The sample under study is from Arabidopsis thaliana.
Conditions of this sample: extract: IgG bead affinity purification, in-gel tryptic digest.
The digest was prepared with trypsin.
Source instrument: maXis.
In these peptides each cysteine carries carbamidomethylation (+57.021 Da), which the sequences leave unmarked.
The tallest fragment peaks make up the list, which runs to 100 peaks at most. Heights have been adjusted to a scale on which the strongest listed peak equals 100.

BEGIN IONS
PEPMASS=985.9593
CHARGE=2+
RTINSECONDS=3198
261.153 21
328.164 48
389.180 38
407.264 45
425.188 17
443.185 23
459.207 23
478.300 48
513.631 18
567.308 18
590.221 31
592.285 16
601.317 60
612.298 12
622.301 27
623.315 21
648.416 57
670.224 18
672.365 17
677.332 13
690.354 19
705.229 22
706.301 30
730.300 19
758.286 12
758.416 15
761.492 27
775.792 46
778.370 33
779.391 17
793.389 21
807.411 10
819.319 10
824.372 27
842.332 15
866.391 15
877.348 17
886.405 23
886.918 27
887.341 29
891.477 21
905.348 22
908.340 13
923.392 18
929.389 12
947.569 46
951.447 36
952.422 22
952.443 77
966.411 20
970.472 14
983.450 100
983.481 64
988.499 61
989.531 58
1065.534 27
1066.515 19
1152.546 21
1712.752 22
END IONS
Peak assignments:
328.164,b3
407.264,y3
443.185,b4
478.300,y4
590.221,b5
648.416,y6
758.286,b7-H2O
761.492,y7
877.348,b8
886.405,y16++
947.569,y9
Top candidate: AQQDM(ox)GETM(ox)GELGLAFIK 99%
PTMs: oxidation on M5 and oxidation on M9; Chemical formula: C83H135N21O30S2; Error: -4.3 ppm; Matched intensity: 22%; Bond coverage: 10 of 17; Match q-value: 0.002; Neutral mass: 1969.904 Da